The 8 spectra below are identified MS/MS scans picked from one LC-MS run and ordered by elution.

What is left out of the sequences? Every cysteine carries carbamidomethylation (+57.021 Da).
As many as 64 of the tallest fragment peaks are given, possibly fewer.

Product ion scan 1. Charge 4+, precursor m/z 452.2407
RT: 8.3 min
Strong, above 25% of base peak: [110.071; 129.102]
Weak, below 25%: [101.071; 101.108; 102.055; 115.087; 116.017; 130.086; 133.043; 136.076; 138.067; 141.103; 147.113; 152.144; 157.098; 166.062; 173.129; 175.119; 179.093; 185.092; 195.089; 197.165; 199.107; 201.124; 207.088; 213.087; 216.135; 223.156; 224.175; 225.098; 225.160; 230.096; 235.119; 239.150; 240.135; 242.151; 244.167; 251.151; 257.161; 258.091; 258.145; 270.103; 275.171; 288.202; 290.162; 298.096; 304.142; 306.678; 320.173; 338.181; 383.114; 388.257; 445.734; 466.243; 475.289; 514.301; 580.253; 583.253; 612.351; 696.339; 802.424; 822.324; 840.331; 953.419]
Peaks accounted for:
mz,ion
147.113,y1
275.171,y2
388.257,y3
475.289,y4
612.351,y5
306.678,y5++
129.102,y1-H2O
130.086,y1-NH3
257.161,y2-H2O
258.145,y2-NH3
224.175,b2-H2O
225.160,b2-NH3
101.108,a1
320.173,int LHS-H2O
338.181,int LHS
466.243,int HSIQ
101.071,immonium Q
102.055,immonium E
110.071,immonium H
133.043,immonium C(cam)
Matches:
- KLPCHGGTTELHSIQK	90%
Elemental formula: C77H128N24O24S; Precursor mass error: +4.6 ppm; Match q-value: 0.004

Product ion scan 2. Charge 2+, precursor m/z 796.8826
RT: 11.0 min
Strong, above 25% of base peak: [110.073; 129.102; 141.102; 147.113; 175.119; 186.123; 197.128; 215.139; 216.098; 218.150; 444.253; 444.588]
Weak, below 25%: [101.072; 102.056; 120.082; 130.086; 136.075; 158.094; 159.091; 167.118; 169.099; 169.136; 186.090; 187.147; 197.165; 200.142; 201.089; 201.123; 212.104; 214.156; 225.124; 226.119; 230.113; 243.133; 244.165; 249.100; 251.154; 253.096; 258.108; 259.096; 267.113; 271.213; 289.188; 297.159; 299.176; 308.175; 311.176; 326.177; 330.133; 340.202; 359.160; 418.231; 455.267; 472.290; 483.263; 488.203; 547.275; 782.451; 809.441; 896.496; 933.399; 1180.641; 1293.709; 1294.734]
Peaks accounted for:
mz,ion
147.113,y1
218.150,y2
289.188,y3
418.231,y4
547.275,y5
933.399,b8
129.102,y1-H2O
130.086,y1-NH3
201.123,y2-NH3
101.072,immonium Q
102.056,immonium E
Matches:
- KMDATQEEIEEAAK	90%
Elemental formula: C65H109N17O27S; Precursor mass error: +6.7 ppm; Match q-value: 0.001

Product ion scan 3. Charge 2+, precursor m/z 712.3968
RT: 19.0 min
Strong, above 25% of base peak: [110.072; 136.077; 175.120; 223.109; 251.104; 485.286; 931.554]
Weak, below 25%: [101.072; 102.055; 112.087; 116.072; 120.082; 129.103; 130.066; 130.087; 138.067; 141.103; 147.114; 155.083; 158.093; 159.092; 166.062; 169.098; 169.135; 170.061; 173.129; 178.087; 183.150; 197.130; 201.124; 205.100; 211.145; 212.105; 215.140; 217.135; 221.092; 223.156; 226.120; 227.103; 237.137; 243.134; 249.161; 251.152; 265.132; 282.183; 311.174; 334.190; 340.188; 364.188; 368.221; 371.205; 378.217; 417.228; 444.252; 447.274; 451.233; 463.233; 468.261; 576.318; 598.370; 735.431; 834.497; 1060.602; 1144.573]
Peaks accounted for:
mz,ion
175.120,y1
485.286,y4
598.370,y5
735.431,y6
368.221,y6++
834.497,y7
931.554,y8
1060.602,y9
251.104,b2
364.188,b3
158.093,y1-NH3
371.205,y3-NH3
468.261,y4-NH3
223.109,a2
169.135,int PV-CO
183.150,int IP-CO
197.130,int PV
211.145,int IP
212.105,int PN
215.140,int IE-CO
223.156,int HI-CO
227.103,int EP
237.137,int VH
243.134,int IE
251.152,int HI
311.174,int PNV
334.190,int PVH
340.188,int IEP
447.274,int PVHI
463.233,int EPVH
102.055,immonium E
110.072,immonium H
112.087,immonium R-NH3
136.077,immonium Y
Matches:
- SYIEPVHIPNVR	99%
Elemental formula: C65H102N18O18; Precursor mass error: +12.0 ppm; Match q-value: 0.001

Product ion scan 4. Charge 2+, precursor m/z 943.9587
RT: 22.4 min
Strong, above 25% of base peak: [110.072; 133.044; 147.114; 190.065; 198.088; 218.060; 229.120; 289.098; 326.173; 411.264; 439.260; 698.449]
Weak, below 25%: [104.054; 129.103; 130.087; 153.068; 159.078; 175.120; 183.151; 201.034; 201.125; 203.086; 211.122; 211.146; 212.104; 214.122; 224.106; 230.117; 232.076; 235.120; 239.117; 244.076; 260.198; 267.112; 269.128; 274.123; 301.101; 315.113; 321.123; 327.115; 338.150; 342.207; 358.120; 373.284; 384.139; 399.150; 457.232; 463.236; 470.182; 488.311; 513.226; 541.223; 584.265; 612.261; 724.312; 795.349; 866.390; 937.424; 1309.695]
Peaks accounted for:
mz,ion
147.114,y1
260.198,y2
373.284,y3
488.311,y4
698.449,y6
1309.695,y12
218.060,b2
289.098,b3
129.103,y1-H2O
130.087,y1-NH3
358.120,b4-H2O
190.065,a2
212.104,int ASA-H2O
214.122,int AAA
230.117,int ASA
274.123,int AMA
326.173,int PLD
342.207,int LDL
399.150,int CTH
439.260,int PLDL
463.236,int HPLD
470.182,int ACTH
104.054,immonium M
110.072,immonium H
133.044,immonium C(cam)
Matches:
- GCASAMAAACTHPLDLIK	90%
Elemental formula: C78H131N23O25S3; Precursor mass error: +9.5 ppm; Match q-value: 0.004

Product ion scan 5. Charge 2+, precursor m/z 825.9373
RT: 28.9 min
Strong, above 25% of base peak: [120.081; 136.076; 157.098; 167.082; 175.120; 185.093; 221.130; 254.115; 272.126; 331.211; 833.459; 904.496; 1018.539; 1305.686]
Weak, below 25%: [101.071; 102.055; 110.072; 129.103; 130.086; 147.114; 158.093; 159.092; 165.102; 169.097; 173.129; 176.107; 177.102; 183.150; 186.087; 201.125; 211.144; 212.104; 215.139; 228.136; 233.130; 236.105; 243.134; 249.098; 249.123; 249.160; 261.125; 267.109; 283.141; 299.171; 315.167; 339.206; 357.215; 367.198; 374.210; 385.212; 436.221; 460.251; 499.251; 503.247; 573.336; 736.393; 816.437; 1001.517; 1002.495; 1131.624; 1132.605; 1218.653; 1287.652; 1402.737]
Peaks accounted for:
mz,ion
175.120,y1
331.211,y3
460.251,y4
573.336,y5
736.393,y6
833.459,y7
904.496,y8
1018.539,y9
1131.624,y10
1218.653,y11
1305.686,y12
1402.737,y13
249.123,b2
158.093,y1-NH3
816.437,y7-NH3
1001.517,y9-NH3
221.130,a2
129.103,int GV-CO
157.098,int GV
167.082,int PS-H2O
169.097,int AP
173.129,int SI-CO
185.093,int PS
186.087,int NA
201.125,int SI
215.139,int IE-CO
228.136,int IN
233.130,int PY-CO
243.134,int IE
254.115,int PSS-H2O
261.125,int PY
272.126,int PSS
283.141,int NAP
299.171,int INA
315.167,int SIN
374.210,int PYI
385.212,int PSSI
499.251,int PSSIN
102.055,immonium E
120.081,immonium F
136.076,immonium Y
Matches:
- TFPSSINAPYIEGVR	99%
Elemental formula: C75H115N19O23; Precursor mass error: +11.3 ppm; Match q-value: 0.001

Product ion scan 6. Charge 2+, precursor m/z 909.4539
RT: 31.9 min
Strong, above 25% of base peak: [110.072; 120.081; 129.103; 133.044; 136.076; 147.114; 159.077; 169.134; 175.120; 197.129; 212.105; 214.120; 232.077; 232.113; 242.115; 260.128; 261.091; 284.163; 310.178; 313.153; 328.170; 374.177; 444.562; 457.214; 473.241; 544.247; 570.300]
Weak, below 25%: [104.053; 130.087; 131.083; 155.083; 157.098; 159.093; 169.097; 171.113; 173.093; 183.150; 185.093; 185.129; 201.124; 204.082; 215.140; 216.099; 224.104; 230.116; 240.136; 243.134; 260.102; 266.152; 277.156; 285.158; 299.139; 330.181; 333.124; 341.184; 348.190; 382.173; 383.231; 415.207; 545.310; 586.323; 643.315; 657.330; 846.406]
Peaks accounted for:
mz,ion
147.114,y1
310.178,y2
473.241,y3
586.323,y4
846.406,y6
159.077,b2
260.128,b3
129.103,y1-H2O
130.087,y1-NH3
242.115,b3-H2O
313.153,b4-H2O
131.083,a2
212.105,int GTA-H2O
230.116,int GTA
266.152,int VSP-H2O
284.163,int VSP
328.170,int PVM
333.124,int TAC
374.177,int MEL
383.231,int VVSP
457.214,int PVME
570.300,int PVMEL
104.053,immonium M
133.044,immonium C(cam)
136.076,immonium Y
Matches:
- TGTACVVSPVMELYYK	90%
Elemental formula: C81H128N18O25S2; Precursor mass error: +10.6 ppm; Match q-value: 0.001

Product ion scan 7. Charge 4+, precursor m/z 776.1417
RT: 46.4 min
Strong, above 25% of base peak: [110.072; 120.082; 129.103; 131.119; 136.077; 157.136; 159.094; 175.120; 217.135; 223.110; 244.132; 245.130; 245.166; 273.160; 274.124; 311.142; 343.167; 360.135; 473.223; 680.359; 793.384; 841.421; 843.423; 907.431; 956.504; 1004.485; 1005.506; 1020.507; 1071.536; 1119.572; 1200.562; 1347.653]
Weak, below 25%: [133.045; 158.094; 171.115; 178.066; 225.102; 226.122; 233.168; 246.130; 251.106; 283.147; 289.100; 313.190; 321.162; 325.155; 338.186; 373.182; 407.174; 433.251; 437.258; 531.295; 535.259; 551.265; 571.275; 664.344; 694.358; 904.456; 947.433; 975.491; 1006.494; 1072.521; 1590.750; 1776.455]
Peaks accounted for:
mz,ion
175.120,y1
338.186,y2
437.258,y3
680.359,y5
843.423,y6
956.504,y7
1071.536,y8
1347.653,y10
274.124,b2
473.223,b4
158.094,y1-NH3
321.162,y2-NH3
246.130,a2
313.190,int QAI
343.167,int PTGS
360.135,int CQA
407.174,int YGW
571.275,int PTGSID
110.072,immonium H
120.082,immonium F
133.045,immonium C(cam)
136.077,immonium Y
159.094,immonium W
Matches:
- LCQAIVHSFPTGSIDKFEDIYGWVYR	90%
Elemental formula: C144H209N35O40S; Precursor mass error: +8.4 ppm; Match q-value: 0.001

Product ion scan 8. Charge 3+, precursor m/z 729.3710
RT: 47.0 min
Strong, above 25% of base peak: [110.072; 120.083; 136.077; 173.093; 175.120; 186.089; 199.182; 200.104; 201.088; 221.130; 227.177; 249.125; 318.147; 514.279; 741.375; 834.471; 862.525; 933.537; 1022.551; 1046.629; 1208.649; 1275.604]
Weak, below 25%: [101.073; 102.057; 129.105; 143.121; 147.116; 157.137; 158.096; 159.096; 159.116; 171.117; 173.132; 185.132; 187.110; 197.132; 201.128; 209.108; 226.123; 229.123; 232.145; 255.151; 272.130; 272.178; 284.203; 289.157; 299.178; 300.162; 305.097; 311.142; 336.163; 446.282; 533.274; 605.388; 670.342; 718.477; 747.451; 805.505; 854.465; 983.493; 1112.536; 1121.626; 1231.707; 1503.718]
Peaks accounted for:
mz,ion
175.120,y1
232.145,y2
533.274,y5
670.342,y6
741.375,y7
854.465,y8
983.493,y9
1112.536,y10
1275.604,y11
1503.718,y13
201.088,b2
272.130,b3
158.096,y1-NH3
173.093,a2
101.073,immonium Q
102.057,immonium E
110.072,immonium H
136.077,immonium Y
Matches:
- AEAQIAVEVYEELAHATEGR	90%
Elemental formula: C94H148N26O34; Precursor mass error: +11.9 ppm; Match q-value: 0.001

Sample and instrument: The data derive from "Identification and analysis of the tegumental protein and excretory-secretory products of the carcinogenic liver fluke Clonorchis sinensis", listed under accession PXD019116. Organisms in this study: Rattus norvegicus and Clonorchis sinensis. Recorded for this sample: time: adult stage. Enzyme used for proteolysis: trypsin. Spectra from LTQ Orbitrap Elite.